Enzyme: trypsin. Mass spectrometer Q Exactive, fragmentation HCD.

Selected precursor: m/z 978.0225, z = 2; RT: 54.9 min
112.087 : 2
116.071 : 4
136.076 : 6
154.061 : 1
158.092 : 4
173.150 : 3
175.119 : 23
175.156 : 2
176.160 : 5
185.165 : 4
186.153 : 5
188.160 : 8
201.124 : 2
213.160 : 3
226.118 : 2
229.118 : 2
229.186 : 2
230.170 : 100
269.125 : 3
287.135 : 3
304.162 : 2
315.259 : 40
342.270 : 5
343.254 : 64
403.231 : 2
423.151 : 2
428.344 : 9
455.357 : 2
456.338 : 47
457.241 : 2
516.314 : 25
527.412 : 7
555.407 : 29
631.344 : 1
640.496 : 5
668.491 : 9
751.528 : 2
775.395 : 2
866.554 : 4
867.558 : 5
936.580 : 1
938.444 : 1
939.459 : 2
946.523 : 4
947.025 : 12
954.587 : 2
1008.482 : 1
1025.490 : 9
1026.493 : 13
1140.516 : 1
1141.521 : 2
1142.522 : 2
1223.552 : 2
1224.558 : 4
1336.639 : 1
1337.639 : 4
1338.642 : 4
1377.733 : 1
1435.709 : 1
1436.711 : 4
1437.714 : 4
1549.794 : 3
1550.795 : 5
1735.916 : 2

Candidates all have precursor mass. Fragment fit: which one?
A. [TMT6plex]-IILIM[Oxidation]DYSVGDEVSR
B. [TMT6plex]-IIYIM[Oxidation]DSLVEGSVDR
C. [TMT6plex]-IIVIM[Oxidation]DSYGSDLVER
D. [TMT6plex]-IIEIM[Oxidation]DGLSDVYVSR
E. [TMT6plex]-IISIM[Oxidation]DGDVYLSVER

Choose C, [TMT6plex]-IIVIM[Oxidation]DSYGSDLVER.

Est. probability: 0.99
Assignments: 175.12 y1, 304.16 y2, 403.23 y3, 516.31 y4, 631.34 y5, 775.40 y7, 1025.49 y9, 1140.52 y10, 343.25 b1, 456.34 b2, 555.41 b3, 668.49 b4, 158.09 y1-NH3, 287.14 y2-NH3, 1223.55 y11-CH4SO, 1336.64 y12-CH4SO, 1435.71 y13-CH4SO, 751.53 b5-CH4SO, 866.55 b6-CH4SO, 315.26 a1, 428.34 a2, 527.41 a3, 640.50 a4, 185.17 int(IV-CO), 201.12 int(DL-CO), 213.16 int(IV), 229.12 int(DL), 423.15 int(DSYG), 112.09 immonium R-NH3, 136.08 immonium Y, 230.17 tag ion